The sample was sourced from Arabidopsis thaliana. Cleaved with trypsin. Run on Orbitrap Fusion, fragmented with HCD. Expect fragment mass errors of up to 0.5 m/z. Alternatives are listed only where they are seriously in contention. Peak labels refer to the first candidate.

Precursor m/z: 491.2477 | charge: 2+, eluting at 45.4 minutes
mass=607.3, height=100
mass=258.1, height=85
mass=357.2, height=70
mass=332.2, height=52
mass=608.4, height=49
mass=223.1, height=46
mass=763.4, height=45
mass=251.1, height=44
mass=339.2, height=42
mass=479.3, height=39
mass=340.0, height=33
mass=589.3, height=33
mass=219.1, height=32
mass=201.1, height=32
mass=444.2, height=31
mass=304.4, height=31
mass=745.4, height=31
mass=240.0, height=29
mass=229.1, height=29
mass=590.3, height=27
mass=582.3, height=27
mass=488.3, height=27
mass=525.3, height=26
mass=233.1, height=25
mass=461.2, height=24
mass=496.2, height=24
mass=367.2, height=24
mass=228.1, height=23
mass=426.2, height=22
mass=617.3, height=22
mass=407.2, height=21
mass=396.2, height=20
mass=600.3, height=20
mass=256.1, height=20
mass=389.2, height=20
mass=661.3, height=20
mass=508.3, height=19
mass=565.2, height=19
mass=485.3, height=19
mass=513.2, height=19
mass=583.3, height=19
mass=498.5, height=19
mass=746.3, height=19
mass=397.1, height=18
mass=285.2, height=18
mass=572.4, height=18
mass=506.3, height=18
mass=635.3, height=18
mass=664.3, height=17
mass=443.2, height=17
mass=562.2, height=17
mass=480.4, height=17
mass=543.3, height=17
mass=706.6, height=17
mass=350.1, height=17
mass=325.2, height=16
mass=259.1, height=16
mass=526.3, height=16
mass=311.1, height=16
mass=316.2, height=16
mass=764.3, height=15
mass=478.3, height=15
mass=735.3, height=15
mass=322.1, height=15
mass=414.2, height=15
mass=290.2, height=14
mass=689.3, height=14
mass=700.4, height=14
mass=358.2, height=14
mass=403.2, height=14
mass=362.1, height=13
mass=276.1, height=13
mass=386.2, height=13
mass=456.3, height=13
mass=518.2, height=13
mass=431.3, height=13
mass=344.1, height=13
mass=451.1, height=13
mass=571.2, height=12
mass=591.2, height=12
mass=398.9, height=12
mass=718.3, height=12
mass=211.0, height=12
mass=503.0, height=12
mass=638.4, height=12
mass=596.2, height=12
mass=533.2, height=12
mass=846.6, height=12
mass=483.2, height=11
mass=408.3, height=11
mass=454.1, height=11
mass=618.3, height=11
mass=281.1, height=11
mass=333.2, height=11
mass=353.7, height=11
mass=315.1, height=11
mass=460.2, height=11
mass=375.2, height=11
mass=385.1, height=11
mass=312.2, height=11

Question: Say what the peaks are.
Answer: y2 219.1 | y3 276.1 | y4 375.2 | b2 251.1 | b4 479.3 | b5 607.3 | b7 763.4 | b2-H2O 233.1 | b3-H2O 332.2 | b4-H2O 461.2 | b5-H2O 589.3 | b6-NH3 689.3 | b7-H2O 745.4 | a2 223.1 | b4 M+1 480.4 | b5 M+1 608.4 | b7 M+1 764.3

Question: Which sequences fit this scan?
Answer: YSVEQVGVT (0.99)